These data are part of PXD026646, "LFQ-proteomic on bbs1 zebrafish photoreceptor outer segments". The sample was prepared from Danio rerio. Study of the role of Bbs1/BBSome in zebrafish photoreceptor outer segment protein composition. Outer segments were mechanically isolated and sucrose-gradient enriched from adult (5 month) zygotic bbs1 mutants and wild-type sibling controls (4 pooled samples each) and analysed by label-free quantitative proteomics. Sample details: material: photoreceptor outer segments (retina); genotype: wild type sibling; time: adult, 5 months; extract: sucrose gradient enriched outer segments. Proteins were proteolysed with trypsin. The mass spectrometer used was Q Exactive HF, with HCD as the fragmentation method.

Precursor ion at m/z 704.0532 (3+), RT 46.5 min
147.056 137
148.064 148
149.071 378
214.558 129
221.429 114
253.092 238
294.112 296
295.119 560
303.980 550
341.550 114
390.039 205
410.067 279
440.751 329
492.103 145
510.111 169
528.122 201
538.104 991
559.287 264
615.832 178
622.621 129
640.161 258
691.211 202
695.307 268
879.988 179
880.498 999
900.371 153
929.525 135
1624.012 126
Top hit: DHVHLQLHHLPPQQLAAR (weak, 60%)
Neutral mass: 2109.138 Da
Peak annotations: 880.498 -> y8; 440.751 -> y8^2+; 879.988 -> y15^2+; 929.525 -> y16^2+; 253.092 -> b2; 559.287 -> b9^2+; 615.832 -> b10^2+